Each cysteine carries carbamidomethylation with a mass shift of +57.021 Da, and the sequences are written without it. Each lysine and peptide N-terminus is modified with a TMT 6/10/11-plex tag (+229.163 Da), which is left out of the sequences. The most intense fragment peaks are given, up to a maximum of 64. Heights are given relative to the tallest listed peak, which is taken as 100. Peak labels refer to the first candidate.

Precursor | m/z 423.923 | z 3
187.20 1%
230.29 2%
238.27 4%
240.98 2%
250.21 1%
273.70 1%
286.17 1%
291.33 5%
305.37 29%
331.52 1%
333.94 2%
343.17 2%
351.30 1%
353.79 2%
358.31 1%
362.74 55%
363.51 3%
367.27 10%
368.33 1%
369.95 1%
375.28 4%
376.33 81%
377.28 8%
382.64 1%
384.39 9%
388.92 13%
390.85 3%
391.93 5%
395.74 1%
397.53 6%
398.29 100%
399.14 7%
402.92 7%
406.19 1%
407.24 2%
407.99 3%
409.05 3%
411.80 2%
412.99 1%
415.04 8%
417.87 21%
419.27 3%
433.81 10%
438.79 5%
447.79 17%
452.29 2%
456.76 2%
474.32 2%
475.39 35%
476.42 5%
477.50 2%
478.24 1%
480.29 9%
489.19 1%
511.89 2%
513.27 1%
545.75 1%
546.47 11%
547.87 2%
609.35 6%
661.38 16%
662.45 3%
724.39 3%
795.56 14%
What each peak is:
376.33 → y1
475.39 → y2
238.27 → y2++
546.47 → y3
661.38 → y4
367.27 → b1
480.29 → b2
609.35 → b3
305.37 → b3++
724.39 → b4
362.74 → b4++
795.56 → b5
398.29 → b5++
447.79 → b6++
438.79 → b6-H2O++
417.87 → p-H2O+++
368.33 → b1 13C
377.28 → y1 13C
476.42 → y2 13C
662.45 → y4 13C
Matches:
1. HIEDAVK | 99%
Mods: only the fixed ones
Chemical formula: C51[13C]8H98N12[15N]2O16
Explained intensity: 76%
Cleavages seen: 6 of 6
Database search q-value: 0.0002
Source protein: Heat shock cognate 70 kDa protein (PAPYR_3570, A0ABQ8ULX2)

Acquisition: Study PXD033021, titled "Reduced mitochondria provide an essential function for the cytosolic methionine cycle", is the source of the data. The sample was obtained from Paratrimastix pyriformis. Recorded for this sample: material: cells; tmt channels: differential centrifugation subcellular fractions (LOPIT). Digest: trypsin. Precursors were fragmented using CID; instrument: Orbitrap Fusion. Expect fragment mass errors of up to 0.5 m/z.